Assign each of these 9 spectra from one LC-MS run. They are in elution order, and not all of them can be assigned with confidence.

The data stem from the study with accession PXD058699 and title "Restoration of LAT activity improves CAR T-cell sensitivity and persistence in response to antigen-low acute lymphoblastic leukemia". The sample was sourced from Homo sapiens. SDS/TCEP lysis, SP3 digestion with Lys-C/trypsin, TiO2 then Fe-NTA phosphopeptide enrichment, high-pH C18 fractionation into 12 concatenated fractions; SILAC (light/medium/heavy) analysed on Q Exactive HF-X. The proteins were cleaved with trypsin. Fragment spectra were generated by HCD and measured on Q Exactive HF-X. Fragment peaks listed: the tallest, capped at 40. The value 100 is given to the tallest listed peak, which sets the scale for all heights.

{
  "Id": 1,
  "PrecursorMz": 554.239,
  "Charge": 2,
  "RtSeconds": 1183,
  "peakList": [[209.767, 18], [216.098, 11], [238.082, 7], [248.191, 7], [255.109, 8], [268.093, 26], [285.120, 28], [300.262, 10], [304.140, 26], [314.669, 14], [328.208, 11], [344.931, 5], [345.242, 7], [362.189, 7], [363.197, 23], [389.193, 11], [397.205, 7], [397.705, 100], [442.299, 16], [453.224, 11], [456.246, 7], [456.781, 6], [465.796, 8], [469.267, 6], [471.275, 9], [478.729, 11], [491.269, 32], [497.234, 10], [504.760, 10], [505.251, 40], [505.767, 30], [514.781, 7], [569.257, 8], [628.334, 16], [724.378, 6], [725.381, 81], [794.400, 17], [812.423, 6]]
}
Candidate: SQS[Phospho]PHYFR[Label:13C(6)]
Confidence in the match: firm, 99%
From protein: G patch domain-containing protein 8 (GPATCH8, Q9UKJ3) | Residues: 1033-1040 | Measured neutral mass: 1106.463 Da | Residues whose order the peaks leave open: S1-Q2, F7-R8
Fragment annotation:
b2	216.098
b3-H3PO4	285.120
y4++	314.669
y2	328.208
y5++	363.197
y6-H3PO4++	397.705
y3	491.269
p-H3PO4++	505.251
y4	628.334
y5	725.381
y6-H3PO4	794.400

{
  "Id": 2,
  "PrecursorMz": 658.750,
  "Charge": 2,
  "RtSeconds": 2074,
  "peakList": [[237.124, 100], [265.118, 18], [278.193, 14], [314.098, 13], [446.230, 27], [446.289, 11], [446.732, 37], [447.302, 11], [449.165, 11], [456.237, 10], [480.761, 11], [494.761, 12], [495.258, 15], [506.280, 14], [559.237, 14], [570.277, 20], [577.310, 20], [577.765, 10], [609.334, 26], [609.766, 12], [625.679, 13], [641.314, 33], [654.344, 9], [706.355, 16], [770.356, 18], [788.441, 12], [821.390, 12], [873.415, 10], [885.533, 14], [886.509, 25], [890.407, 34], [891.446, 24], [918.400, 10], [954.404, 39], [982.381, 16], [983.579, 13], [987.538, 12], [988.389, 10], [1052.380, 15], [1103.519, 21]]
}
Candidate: TYS[Phospho]DEANQM[Oxidation]R[Label:13C(6)]
Confidence in the match: firm, 99%
From protein: Rab11 family-interacting protein 5 (RAB11FIP5, Q9BXF6) | Residues: 305-314 | Measured neutral mass: 1315.485 Da | Residues whose order the peaks leave open: T1-Y2, S3-D4, Q8-R10
Fragment annotation:
a2	237.124
b2	265.118
b4-H3PO4	449.165
y3	456.237
y4-CH4SO	506.280
y9-H3PO4++	559.237
y4	570.277
p-H3PO4++	609.766
y5	641.314
y6-CH4SO	706.355
y6	770.356
y7-CH4SO	821.390
y8-H3PO4	954.404
y8-CH4SO	988.389
y8	1052.380

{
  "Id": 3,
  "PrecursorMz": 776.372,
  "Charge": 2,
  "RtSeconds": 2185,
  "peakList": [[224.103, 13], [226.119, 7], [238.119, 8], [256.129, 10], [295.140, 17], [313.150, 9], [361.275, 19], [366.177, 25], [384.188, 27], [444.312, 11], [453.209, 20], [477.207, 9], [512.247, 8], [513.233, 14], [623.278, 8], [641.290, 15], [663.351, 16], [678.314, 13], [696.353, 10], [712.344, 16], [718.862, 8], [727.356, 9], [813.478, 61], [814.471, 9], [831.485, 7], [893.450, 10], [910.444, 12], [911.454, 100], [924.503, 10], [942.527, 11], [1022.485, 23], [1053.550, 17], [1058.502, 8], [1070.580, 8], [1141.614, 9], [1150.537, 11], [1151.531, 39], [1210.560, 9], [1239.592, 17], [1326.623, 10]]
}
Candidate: AGPSAQEPGSQT[Phospho]PLK[Label:2H(4)]
Confidence in the match: good, 90%
Lower-ranked matches: AGPSAQEPGS[Phospho]QTPLK[Label:2H(4)] - speculative, 10%
From protein: C-Jun-amino-terminal kinase-interacting protein 4 (SPAG9, O60271) | Residues: 1253-1267 | Measured neutral mass: 1550.729 Da | Residues whose order the peaks leave open: A1-G2, P8-T12, P13-K15
Fragment annotation for the first candidate:
b3	226.119
int. PSA-H2O	238.119
int. PSA	256.129
b4-H2O	295.140
b4	313.150
y3	361.275
b5-H2O	366.177
b5	384.188
y4-H3PO4	444.312
b6	512.247
int. PSAQE	513.233
b7-H2O	623.278
b7	641.290
y13-H3PO4++	663.351
y13++	712.344
y8-H3PO4	813.478
y8-H2O	893.450
y8	911.454
y9-H3PO4	942.527
y9-H2O	1022.485
y10-H3PO4	1070.580
y11-H3PO4	1141.614
y10-H2O	1150.537
y10-NH3	1151.531
y11	1239.592
y12	1326.623

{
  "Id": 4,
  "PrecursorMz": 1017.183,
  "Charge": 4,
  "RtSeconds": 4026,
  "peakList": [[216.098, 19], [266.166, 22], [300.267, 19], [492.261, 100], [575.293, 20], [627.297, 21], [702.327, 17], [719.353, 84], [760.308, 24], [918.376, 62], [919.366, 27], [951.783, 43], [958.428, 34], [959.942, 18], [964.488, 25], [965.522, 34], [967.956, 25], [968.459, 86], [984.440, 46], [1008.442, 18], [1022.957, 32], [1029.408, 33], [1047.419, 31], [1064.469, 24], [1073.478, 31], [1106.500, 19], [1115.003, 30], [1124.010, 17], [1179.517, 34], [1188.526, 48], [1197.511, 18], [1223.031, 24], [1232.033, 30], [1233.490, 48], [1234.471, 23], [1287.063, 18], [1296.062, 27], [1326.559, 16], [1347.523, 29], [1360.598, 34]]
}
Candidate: K[Label:2H(4)]DDENIPMETEETHLEETTESQQNGEEGTST[Phospho]PEDK[Label:2H(4)]
Confidence in the match: fair, 75%
Lower-ranked matches: K[Label:2H(4)]DDENIPMETEETHLEETTESQQNGEEGTS[Phospho]TPEDK[Label:2H(4)] - speculative, 10%
From protein: SWI/SNF-related matrix-associated actin-dependent regulator of chromatin subfamily E member 1 (SMARCE1, Q969G3) | Residues: 333-367 | Measured neutral mass: 4064.703 Da
Fragment annotation for the first candidate:
int. SQ	216.098
y2	266.166
y4	492.261
y5-H3PO4	575.293
b6-NH3	702.327
b6	719.353
y6	760.308
y8	918.376
b16++	958.428
b17++	1022.957
y9-H2O	1029.408
y9	1047.419
b18-H2O++	1064.469
b18++	1073.478
b19-H2O++	1115.003
b19++	1124.010
b20-H2O++	1179.517
b20++	1188.526
b21-H2O++	1223.031
b21++	1232.033
y11	1233.490
b22-H2O++	1287.063
b22++	1296.062
y12	1347.523

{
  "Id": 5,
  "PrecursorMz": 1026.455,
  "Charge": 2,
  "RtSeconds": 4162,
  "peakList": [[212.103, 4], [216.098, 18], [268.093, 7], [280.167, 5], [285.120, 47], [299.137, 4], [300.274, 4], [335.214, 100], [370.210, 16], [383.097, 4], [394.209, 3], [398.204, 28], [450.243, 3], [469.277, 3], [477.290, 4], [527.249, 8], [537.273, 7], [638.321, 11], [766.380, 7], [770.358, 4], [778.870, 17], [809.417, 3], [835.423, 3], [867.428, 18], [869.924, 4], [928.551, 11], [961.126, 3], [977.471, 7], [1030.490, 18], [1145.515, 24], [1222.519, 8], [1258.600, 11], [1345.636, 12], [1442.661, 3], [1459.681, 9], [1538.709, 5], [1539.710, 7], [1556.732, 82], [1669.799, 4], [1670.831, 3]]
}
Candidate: SQS[Phospho]LPNSLDYTQTSDPGR[Label:13C(6)]
Confidence in the match: firm, 98%
From protein: Regulator of microtubule dynamics protein 3 (RMDN3, Q96TC7) | Residues: 44-61 | Measured neutral mass: 2050.895 Da | Residues whose order the peaks leave open: S1-Q2, P16-R18
Fragment annotation:
int. PN	212.103
b2	216.098
b3-H3PO4	285.120
int. PNS	299.137
y3	335.214
b3	383.097
b4-H3PO4	398.204
y4	450.243
int. PNSLD	527.249
y5	537.273
y6	638.321
y7	766.380
y14-NH3++	770.358
y14++	778.870
b8-H3PO4	809.417
y8	867.428
y16-H3PO4++	869.924
p-H3PO4++	977.471
y9	1030.490
y10	1145.515
y11	1258.600
y12	1345.636
y13-NH3	1442.661
y13	1459.681
y14-H2O	1538.709
y14-NH3	1539.710
y14	1556.732

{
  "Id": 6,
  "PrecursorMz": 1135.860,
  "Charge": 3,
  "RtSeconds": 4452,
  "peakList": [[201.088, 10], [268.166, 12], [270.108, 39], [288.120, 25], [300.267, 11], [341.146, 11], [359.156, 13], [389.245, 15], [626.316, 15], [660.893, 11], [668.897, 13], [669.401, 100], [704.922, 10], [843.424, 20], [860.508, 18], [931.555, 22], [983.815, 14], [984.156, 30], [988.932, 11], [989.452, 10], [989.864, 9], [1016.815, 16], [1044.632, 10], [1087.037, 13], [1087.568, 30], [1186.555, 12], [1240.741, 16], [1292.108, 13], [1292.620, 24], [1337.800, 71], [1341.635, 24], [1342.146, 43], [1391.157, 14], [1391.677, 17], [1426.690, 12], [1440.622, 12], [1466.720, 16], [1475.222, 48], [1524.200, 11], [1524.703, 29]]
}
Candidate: GTEAPAVVT[Phospho]EEEDDDEETAPPVIAPR[Label:13C(6)]PDHTK[Label:2H(4)]
Confidence in the match: tentative, 45%
Lower-ranked matches: GTEAPAVVTEEEDDDEET[Phospho]APPVIAPR[Label:13C(6)]PDHTK[Label:2H(4)] - tentative, 45%
From protein: Serine/threonine-protein kinase PAK 2 (PAK2, Q13177) | Residues: 161-191 | Measured neutral mass: 3404.558 Da
Fragment annotation for the first candidate:
int. EA	201.088
int. PAV	268.166
b3-H2O	270.108
b3	288.120
b4-H2O	341.146
b4	359.156
y3	389.245
b7	626.316
y12-NH3++	660.893
y12++	669.401
y13++	704.922
y7	860.508
y9	1044.632
y11	1240.741
y23-H3PO4++	1292.108
y23-H3PO4++ 13C	1292.620
y12	1337.800
y24-H3PO4++	1341.635
y24-H3PO4++ 13C	1342.146
y26-H3PO4++	1426.690
y27-H3PO4++	1475.222
y27++	1524.200
y27++ 13C	1524.703

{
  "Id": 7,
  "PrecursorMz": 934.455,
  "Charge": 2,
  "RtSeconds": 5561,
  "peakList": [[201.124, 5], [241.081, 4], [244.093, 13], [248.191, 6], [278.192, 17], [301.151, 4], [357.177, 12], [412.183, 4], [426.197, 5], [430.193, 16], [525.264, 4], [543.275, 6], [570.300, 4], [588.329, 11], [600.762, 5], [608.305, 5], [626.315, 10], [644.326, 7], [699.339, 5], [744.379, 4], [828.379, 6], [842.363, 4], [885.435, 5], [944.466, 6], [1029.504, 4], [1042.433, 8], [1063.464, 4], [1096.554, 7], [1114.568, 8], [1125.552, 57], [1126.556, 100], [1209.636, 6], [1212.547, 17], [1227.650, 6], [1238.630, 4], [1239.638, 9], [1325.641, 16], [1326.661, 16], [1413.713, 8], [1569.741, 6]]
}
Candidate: SVNEILGLAESS[Phospho]PNEPK[Label:2H(4)]
Confidence in the match: fair, 75%
Lower-ranked matches: SVNEILGLAES[Phospho]SPNEPK[Label:2H(4)] - speculative, 25%
From protein: Caspase activity and apoptosis inhibitor 1 (CAAP1, Q9H8G2) | Residues: 301-317 | Measured neutral mass: 1866.895 Da
Fragment annotation for the first candidate:
y2	248.191
b3	301.151
int. NEI	357.177
b4-H2O	412.183
b4	430.193
b5-H2O	525.264
b5	543.275
y5	588.329
y7-H3PO4	744.379
y7	842.363
y9-H3PO4	944.466
y9	1042.433
b11-NH3	1096.554
y11-H3PO4	1114.568
y11	1212.547
y12-H3PO4	1227.650
y12	1325.641

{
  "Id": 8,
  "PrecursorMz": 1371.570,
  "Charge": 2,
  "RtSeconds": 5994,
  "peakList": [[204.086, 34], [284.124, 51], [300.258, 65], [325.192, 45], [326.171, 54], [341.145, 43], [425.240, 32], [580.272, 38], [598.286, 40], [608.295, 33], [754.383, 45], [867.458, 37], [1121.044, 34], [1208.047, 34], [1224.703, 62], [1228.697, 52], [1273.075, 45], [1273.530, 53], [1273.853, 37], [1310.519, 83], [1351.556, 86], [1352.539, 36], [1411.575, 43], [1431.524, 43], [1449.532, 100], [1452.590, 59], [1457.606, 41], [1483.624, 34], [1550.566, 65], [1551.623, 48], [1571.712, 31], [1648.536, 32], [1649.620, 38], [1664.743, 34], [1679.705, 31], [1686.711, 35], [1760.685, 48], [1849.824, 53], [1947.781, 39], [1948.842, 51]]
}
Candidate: ASNPVEVGIQVTPEDDDC[Carbamidomethyl]LS[Phospho]TSS[Phospho]R[Label:13C(6)]
Confidence in the match: speculative, 25%
Lower-ranked matches: ASNPVEVGIQVTPEDDDC[Carbamidomethyl]LS[Phospho]TS[Phospho]SR[Label:13C(6)] - speculative, 20%; ASNPVEVGIQVTPEDDDC[Carbamidomethyl]LSTS[Phospho]S[Phospho]R[Label:13C(6)] - speculative, 15%; ASNPVEVGIQVTPEDDDC[Carbamidomethyl]LS[Phospho]T[Phospho]SSR[Label:13C(6)] - speculative, 10%
Measured neutral mass: 2741.125 Da
Fragment annotation for the first candidate:
int. PVE	326.171
int. PVEV	425.240
b6-H2O	580.272
b6	598.286
b8	754.383
b9	867.458
y12-H3PO4	1449.532
y13-H3PO4	1550.566
y13	1648.536
y14-H3PO4	1649.620
y17-H3PO4	1947.781

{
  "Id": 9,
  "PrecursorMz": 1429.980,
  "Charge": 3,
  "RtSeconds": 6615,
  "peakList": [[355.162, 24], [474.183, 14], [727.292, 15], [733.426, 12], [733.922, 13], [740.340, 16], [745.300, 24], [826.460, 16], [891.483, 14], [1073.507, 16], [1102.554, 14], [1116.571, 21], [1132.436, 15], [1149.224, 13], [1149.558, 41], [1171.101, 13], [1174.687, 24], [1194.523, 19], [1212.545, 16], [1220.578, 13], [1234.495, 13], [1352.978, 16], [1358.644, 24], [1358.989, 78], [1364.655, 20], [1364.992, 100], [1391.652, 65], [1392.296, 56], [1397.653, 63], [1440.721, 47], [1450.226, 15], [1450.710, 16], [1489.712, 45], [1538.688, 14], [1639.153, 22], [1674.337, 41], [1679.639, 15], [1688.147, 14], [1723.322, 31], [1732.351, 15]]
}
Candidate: EAATQEDPEQLPELEAHGVS[Phospho]ES[Phospho]EGEER[Label:13C(6)]PVAEEEILLR[Label:13C(6)]
Confidence in the match: tentative, 60%
Measured neutral mass: 4286.918 Da
Fragment annotation:
b4-H2O	355.162
int. TQED	474.183
b7-H2O	727.292
y12++	733.426
y12++ 13C	733.922
b7	745.300
y14++	826.460
y18-H3PO4++	1073.507
y10	1174.687
b11-H2O	1194.523
b11	1212.545
y26-H3PO4++	1489.712
y26++	1538.688
y30-H3PO4++	1723.322